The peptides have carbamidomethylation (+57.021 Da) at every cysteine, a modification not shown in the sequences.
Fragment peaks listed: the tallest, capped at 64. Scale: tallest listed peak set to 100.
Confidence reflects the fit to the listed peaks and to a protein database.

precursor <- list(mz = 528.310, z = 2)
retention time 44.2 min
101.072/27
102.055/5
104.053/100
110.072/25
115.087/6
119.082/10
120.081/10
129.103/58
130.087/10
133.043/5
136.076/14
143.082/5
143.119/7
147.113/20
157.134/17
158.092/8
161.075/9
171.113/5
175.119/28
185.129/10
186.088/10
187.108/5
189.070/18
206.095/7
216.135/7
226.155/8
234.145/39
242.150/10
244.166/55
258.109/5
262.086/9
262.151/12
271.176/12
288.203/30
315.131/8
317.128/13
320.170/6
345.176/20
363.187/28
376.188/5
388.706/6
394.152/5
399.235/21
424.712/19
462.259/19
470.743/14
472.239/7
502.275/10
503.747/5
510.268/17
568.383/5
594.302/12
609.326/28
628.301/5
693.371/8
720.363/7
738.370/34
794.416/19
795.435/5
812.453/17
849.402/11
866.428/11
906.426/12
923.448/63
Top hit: GLAVKVEDPK
Confidence: fairly high, 90%
Modifications: none; Molecular formula: C47H82N12O15; Matched intensity: 19%; Bond coverage: 5 of 9; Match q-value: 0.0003; From protein: ADP-ribose glycohydrolase MACROD1 (Macrod1, Q922B1); Position in protein: 132-141; Measured neutral mass: 1054.605 Da; Order not fixed by the main ion series: G1-L2, V4-V6, E7-D8
Peak annotations: 102.06 imm(E), 129.10 y(1)-H2O, 130.09 y(1)-NH3, 143.12 a(2), 147.11 y(1), 171.11 b(2), 226.16 b(5)-H2O^2, 242.15 b(3), 244.17 y(2), 568.38 b(6), 812.45 b(8)

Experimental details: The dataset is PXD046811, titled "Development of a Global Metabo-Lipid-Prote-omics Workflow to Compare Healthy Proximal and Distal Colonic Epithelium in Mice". The sample was sourced from Mus musculus. Experimental condition: genotype: wild type; health: healthy. Proteins were proteolysed with trypsin. Fragment spectra were generated by HCD and measured on Q Exactive HF-X.